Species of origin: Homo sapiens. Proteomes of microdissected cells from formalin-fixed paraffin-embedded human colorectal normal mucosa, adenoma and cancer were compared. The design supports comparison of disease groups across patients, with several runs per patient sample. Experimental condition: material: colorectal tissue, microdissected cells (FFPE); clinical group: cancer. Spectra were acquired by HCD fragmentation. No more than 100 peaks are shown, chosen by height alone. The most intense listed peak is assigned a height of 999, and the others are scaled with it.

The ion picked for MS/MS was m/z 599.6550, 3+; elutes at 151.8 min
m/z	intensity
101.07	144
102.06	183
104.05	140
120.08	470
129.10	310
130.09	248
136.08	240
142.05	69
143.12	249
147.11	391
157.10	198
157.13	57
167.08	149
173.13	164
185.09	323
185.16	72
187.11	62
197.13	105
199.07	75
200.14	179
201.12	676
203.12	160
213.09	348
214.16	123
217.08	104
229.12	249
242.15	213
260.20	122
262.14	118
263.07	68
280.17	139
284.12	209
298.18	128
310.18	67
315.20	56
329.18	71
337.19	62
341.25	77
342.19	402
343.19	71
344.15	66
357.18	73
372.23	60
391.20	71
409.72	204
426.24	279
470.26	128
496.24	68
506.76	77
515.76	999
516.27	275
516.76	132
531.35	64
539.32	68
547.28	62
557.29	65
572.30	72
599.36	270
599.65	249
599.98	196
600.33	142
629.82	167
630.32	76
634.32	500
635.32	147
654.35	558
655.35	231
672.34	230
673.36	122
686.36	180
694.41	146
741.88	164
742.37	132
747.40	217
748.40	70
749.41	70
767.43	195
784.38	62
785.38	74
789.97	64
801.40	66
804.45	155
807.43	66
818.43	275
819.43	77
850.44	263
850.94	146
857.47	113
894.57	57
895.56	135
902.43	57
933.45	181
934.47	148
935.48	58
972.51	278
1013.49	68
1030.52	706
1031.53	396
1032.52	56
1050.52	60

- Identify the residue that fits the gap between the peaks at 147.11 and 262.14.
  Difference 115.03, in line with aspartate (D) (residue mass 115.03).

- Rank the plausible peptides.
  PSLQIDIPDALSERDK - almost certain, 99%

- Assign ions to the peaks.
  101.07  immonium Q
102.06  immonium E
129.10  y1-H2O
130.09  y1-NH3
147.11  y1
157.10  a2
167.08  b2-H2O
173.13  int. SL-CO
185.09  b2
199.07  int. SE-H2O
201.12  int. SL
213.09  int. PD
214.16  int. LQ-CO
217.08  int. SE
229.12  int. ID
242.15  int. LQ
262.14  y2
280.17  b3-H2O
284.12  int. PDA
298.18  b3
329.18  int. SLQ
357.18  int. QID
409.72  y7(2+)
426.24  b4
470.26  int. LQID
506.76  y9-H2O(2+)
515.76  y9(2+)
516.27  y9(2+) M+1
516.76  y9(2+) M+2
539.32  b5
547.28  y4
572.30  y10(2+)
599.65  precursor(3+)
599.98  precursor(3+) M+1
629.82  y11(2+)
630.32  y11(2+) M+1
634.32  y5
635.32  y5 M+1
654.35  b6
655.35  b6 M+1
686.36  y12(2+)
741.88  y13-NH3(2+)
742.37  y13-NH3(2+) M+1
747.40  y6
748.40  y6 M+1
749.41  b7-H2O
767.43  b7
801.40  y7-NH3
818.43  y7
819.43  y7 M+1
850.44  y15(2+)
850.94  y15(2+) M+1
933.45  y8
1013.49  y9-NH3
1030.52  y9
1031.53  y9 M+1

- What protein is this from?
  Sorting nexin-5 (SNX5, Q9Y5X3), residues 29 to 44.